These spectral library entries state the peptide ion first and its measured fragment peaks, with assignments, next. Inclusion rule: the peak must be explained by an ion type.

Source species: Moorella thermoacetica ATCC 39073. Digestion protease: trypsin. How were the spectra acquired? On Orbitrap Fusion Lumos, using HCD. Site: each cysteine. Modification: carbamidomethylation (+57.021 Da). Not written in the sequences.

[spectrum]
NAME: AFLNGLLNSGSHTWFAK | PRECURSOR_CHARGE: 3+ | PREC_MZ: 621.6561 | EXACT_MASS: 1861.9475
110.071 6 (imm. H) | 120.081 69 (imm. F) | 129.102 15 (y1-H2O) | 130.087 8 (y1-NH3) | 143.118 11 (int. GL-CO) | 147.113 14 (y1) | 171.113 8 (int. GL) | 172.072 13 (int. NG) | 183.113 9 (y3 2+) | 191.118 100 (a2)
200.139 13 (y2-H2O) | 218.150 10 (y2) | 219.113 52 (b2) | 228.135 19 (int. LN) | 285.156 45 (int. LNG) | 365.219 14 (y3) | 398.242 8 (int. LNGL) | 551.303 11 (y4) | 567.770 19 (y10 2+) | 615.309 8 (y11-H2O 2+)
624.312 23 (y11 2+) | 652.342 13 (y5) | 680.855 10 (y12 2+) | 709.366 18 (y13 2+) | 757.873 13 (y14-NH3 2+) | 766.388 18 (y14 2+) | 789.408 10 (y6) | 822.929 10 (y15 2+) | 933.464 23 (y8) | 1002.480 8 (y9-H2O)
1020.490 35 (y9) | 1116.527 8 (y10-H2O) | 1117.510 9 (y10-NH3) | 1134.532 51 (y10) | 1247.616 33 (y11)
Reliability: 99%